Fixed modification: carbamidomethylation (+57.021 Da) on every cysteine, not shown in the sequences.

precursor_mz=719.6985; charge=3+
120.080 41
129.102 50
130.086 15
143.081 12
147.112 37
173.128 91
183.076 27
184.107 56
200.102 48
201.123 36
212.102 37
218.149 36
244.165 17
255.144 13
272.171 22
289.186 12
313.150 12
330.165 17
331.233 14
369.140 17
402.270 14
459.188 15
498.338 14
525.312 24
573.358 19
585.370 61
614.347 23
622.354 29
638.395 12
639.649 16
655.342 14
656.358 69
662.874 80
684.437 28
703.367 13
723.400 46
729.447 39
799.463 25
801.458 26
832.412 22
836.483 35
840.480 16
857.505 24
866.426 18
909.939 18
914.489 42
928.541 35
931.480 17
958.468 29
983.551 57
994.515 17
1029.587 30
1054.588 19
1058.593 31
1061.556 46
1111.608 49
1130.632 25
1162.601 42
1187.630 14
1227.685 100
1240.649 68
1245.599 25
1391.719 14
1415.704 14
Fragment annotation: 147.112 [y1], 218.149 [y2], 331.233 [y3], 573.358 [y5], 729.447 [y7], 857.505 [y8], 928.541 [y9], 1029.587 [y10], 1130.632 [y11], 1227.685 [y12], 614.347 [y12^2+], 662.874 [y13^2+], 129.102 [y1-H2O], 130.086 [y1-NH3], 201.123 [y2-NH3], 840.480 [y8-NH3]
Best candidate: VSMAAEEN(deam)PPTTAQGVLEIAK, probability 90%; alternatively VSMAAEENPPTTAQGVLEIAK with an M+1 precursor, probability 10%
Monoisotopic mass: 2156.0671 Da
Mass error: +3.0 ppm
Share of listed intensity explained: 29%
Bond coverage: 11 of 20
Precursor neutral mass: 2156.074 Da

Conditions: The biological material was derived from Borreliella burgdorferi. Conditions of this sample: run type: fraction series; strain: B31-5A4; extract: total proteome, high pH reversed-phase fractionation; fraction: fraction 10.